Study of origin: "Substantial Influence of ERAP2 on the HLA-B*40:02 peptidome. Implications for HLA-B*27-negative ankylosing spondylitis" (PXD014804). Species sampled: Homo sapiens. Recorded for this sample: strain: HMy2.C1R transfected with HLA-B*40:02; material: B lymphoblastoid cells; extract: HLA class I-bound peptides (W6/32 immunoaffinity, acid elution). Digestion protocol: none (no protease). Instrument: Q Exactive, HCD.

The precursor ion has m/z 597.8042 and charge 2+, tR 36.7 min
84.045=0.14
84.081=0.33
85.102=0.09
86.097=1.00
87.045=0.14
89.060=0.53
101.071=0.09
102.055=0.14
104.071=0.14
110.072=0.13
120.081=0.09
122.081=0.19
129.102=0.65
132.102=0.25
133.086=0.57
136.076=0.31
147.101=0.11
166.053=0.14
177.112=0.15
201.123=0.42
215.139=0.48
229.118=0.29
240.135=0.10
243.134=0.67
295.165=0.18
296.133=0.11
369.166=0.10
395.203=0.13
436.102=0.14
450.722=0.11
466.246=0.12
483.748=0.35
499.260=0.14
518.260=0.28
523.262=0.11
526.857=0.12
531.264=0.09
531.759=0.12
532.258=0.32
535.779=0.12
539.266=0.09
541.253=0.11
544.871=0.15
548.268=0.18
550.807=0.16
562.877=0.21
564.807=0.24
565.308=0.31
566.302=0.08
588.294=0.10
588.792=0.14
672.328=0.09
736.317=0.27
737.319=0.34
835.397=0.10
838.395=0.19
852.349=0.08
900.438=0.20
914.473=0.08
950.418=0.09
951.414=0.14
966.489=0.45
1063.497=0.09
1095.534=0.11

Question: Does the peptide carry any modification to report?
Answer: None to report.

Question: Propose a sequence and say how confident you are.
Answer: VEKEREEYL 0.99

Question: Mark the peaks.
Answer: [(86.097, "L/I immonium"), (966.489, "y7"), (201.123, "a2"), (483.748, "y7++"), (84.081, "K-NH3 immonium"), (532.258, "b8++"), (136.076, "Y immonium"), (229.118, "b2"), (132.102, "y1"), (900.438, "b7"), (838.395, "y6"), (295.165, "y2"), (548.268, "y8++"), (102.055, "E immonium"), (588.792, "parent-H2O++"), (84.045, "E-H2O immonium"), (450.722, "b7++"), (1095.534, "y8"), (1063.497, "b8"), (539.266, "y8-H2O++")]